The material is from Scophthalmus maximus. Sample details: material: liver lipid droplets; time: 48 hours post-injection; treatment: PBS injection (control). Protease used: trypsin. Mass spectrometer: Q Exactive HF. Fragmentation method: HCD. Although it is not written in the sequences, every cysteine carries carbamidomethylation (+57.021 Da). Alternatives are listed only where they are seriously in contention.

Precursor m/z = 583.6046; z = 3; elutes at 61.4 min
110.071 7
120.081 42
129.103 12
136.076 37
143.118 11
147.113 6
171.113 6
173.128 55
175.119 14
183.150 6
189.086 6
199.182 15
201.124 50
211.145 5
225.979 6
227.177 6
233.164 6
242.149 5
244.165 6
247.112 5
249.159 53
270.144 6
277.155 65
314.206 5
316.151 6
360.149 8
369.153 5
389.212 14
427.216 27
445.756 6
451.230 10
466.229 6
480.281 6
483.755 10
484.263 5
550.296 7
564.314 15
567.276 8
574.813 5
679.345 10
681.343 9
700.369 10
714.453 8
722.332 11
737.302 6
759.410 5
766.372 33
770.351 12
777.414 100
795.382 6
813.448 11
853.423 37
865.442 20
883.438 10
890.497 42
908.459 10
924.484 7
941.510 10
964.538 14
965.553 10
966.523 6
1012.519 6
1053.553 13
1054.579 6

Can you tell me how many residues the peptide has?
Length: 15 residues.

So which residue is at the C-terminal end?
Residue: arginine (R).

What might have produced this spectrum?
AM[Oxidation]GIM[Oxidation]NSFVSDIFER [confident, 99%]

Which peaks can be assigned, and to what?
* 120.081 = immonium F
* 175.119 = y1
* 451.230 = y3
* 564.314 = y4
* 679.345 = y5
* 737.302 = b7
* 766.372 = y6
* 865.442 = y7
* 1012.519 = y8

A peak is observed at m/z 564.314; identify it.
m/z 564.314 represents y4, namely the last 4 residues (IFER), charge 1+.